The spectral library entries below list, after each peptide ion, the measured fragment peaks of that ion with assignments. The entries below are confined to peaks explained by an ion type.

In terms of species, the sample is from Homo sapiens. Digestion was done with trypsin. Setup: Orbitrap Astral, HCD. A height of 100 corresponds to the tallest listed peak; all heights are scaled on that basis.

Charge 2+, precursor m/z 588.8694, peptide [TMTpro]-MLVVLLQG
* 186.087	27 (y2-H2O)
* 187.072	27 (y2-NH3)
* 204.099	21 (y2)
* 305.216	9 (whole tag)
* 521.342	14 (a2)
* 549.337	30 (b2)
* 648.407	100 (b3)
* 747.475	76 (b4)
* 973.647	18 (b6)
P(correct): 90%

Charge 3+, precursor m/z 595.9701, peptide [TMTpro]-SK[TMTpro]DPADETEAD
* 203.102	4 (internal-ET-CO)
* 205.081	22 (y2)
* 213.086	8 (internal-DP)
* 231.096	5 (internal-ET)
* 284.123	11 (internal-DPA)
* 328.112	10 (internal-DET-H2O)
* 346.122	4 (internal-DET)
* 392.245	4 (b1)
* 412.778	12 (b2^2)
* 470.290	100 (b3^2)
* 518.820	6 (b4^2)
* 554.337	38 (b5^2)
* 611.847	77 (b6^2)
* 676.370	40 (b7^2)
* 717.891	16 (b8-H2O^2)
* 726.890	12 (b8^2)
* 791.413	28 (b9^2)
P(correct): 99%

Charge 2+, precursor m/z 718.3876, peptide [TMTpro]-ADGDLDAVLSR
* 175.118	26 (y1)
* 245.124	13 (y2-NH3)
* 358.206	54 (y3-NH3)
* 376.252	22 (b1)
* 545.341	100 (y5)
* 755.439	15 (y7-H2O)
* 773.453	20 (y7)
* 776.418	16 (b5)
* 945.495	67 (y9)
* 962.480	17 (b7)
P(correct): 99%